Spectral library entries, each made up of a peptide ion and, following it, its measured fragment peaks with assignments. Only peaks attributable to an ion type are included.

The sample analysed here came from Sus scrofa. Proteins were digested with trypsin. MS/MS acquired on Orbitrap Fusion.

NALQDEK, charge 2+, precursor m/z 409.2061
88.0402(0.44) "immonium D"; 101.0720(0.11) "immonium Q"; 102.0561(0.12) "immonium E"; 129.1036(0.98) "y1-H2O"; 130.0875(0.24) "y1-NH3"; 147.1144(0.34) "y1"; 158.0943(1.00) "a2"; 168.0789(0.08) "b2-H2O";
169.0630(0.10) "b2-NH3"; 186.0895(0.27) "b2"; 258.1485(0.61) "y2-H2O"; 276.1592(0.52) "y2"; 281.1654(0.06) "b3-H2O"; 282.1476(0.06) "b3-NH3"; 299.1755(0.24) "b3"; 355.1292(0.06) "int QDE-H2O";
373.1396(0.11) "int QDE"; 373.1798(0.09) "y3-H2O"; 391.1890(0.40) "y3"; 486.2290(0.05) "int LQDE"; 501.2393(0.33) "y4-H2O"; 502.2251(0.70) "y4-NH3"; 519.2510(0.33) "y4"; 632.3356(0.50) "y5";
703.3691(0.14) "y6"
Reliability: near certain, 99%

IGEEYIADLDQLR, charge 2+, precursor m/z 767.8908
136.0750(0.04) "immonium Y"; 171.1116(0.08) "b2"; 175.1187(0.06) "y1"; 187.0707(0.08) "int GE"; 293.1158(0.06) "int EY"; 300.1563(0.12) "b3"; 316.1143(0.21) "int GEE"; 406.1951(0.06) "int EYI";
416.2626(0.11) "y3"; 429.1992(0.12) "b4"; 479.1785(0.13) "int GEEY"; 531.2899(0.09) "y4"; 564.2700(0.13) "a5"; 574.2514(0.06) "b5-H2O"; 592.2639(0.18) "b5"; 644.3749(0.24) "y5";
759.3991(0.33) "y6"; 830.4379(1.00) "y7"; 943.5226(0.64) "y8"; 1106.5806(0.44) "y9"; 1235.6199(0.12) "y10"
Reliability: near certain, 99%

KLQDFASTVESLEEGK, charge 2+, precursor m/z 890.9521
147.1142(0.23) "y1"; 204.1355(0.86) "y2"; 225.1614(0.76) "b2-NH3"; 242.1875(0.25) "b2"; 315.1690(0.50) "y3-H2O"; 333.1801(0.55) "y3"; 352.2385(0.19) "b3-H2O"; 353.2212(0.45) "b3-NH3";
370.2501(0.34) "b3"; 462.2221(0.67) "y4"; 485.2765(0.43) "b4"; 575.3057(0.21) "y5"; 662.3427(0.77) "y6"; 703.3897(0.33) "b6"; 790.4244(0.27) "b7"; 791.3873(0.67) "y7";
873.4634(0.31) "b8-H2O"; 881.9567(0.44) "prec-H2O^2+"; 990.5417(0.31) "b9"; 991.5067(0.40) "y9"; 1078.5336(1.00) "y10"; 1119.5774(0.35) "b10"; 1149.5728(0.98) "y11"; 1296.6401(0.85) "y12";
1393.6826(0.32) "y13-H2O"; 1394.6647(0.30) "y13-NH3"; 1522.7075(0.30) "y14-NH3"; 1539.7383(0.49) "y14"; 1652.8176(0.30) "y15"
Reliability: near certain, 99%

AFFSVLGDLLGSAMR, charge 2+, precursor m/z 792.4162
175.1187(0.03) "y1"; 191.1179(0.16) "a2"; 219.1128(0.12) "b2"; 235.1075(0.03) "int FS"; 366.1819(0.07) "b3"; 377.2000(0.03) "y3"; 435.2036(0.15) "b4-H2O"; 453.2144(0.05) "b4";
464.2299(0.05) "y4"; 521.2516(0.23) "y5"; 524.2893(0.04) "a5"; 534.2723(0.13) "b5-H2O"; 552.2827(0.03) "b5"; 634.3364(0.14) "y6"; 747.4196(0.17) "y7"; 862.4478(0.16) "y8";
919.4685(1.00) "y9"; 1032.5529(0.81) "y10"; 1131.6194(0.15) "y11"; 1218.6525(0.22) "y12"; 1365.7179(0.08) "y13"
Reliability: near certain, 99%

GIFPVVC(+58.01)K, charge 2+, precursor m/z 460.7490
120.0804(1.00) "immonium F"; 129.1020(0.15) "y1-H2O"; 130.0857(0.06) "y1-NH3"; 143.1174(0.80) "a2"; 147.1126(0.12) "y1"; 171.1124(0.10) "b2"; 296.1968(0.11) "int PVV"; 302.1625(0.42) "y5^2+";
308.1270(0.32) "y2"; 344.1969(0.06) "int FPV"; 375.6972(0.21) "y6^2+"; 407.1963(0.33) "y3"; 457.2106(0.07) "int PVVC(+58.01)"; 506.2667(0.14) "y4"; 603.3185(0.83) "y5"; 750.3876(0.37) "y6"
Reliability: near certain, 99%